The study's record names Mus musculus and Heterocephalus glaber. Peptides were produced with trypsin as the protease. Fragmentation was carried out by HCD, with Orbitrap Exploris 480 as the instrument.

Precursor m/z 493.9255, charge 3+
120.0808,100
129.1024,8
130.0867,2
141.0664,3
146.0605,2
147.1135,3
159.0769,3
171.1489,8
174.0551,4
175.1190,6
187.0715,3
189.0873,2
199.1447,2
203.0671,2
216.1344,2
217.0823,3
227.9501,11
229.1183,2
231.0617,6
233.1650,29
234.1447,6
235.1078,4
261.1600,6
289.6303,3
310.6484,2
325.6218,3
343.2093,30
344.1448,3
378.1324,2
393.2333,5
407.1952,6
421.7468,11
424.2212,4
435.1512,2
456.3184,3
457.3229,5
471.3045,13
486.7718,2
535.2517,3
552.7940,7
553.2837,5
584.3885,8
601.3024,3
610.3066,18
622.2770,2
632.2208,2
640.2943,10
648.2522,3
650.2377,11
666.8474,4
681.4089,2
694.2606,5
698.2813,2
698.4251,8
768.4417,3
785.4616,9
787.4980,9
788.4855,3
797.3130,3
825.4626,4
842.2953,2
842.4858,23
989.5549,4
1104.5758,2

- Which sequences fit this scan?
  FLDDFGSNLKPAR [near certain]

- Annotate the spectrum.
  immonium F 120.0808, y1+ 175.1190, DD-CO internal 203.0671, LD internal 229.1183, DD internal 231.0617, a2+ 233.1650, b2+ 261.1600, y3+ 343.2093, LDD internal 344.1448, DDF internal 378.1324, y7++ 393.2333, y8++ 421.7468, DDFG internal 435.1512, y4+ 471.3045, y9-NH3++ 486.7718, y10++ 552.7940, y5+ 584.3885, y11-H2O++ 601.3024, y11++ 610.3066, y12++ 666.8474, y6-NH3+ 681.4089, y6+ 698.4251, y7-NH3+ 768.4417, y7+ 785.4616, y8-NH3+ 825.4626, y8+ 842.4858, y9+ 989.5549, y10+ 1104.5758

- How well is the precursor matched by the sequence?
  Calculated m/z 493.9245 implies an error of +2.0 ppm.

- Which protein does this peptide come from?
  Bifunctional epoxide hydrolase 2 (Ephx2, P34914, Mus musculus), residues 182 to 194; number of other genes with the same peptide: 2.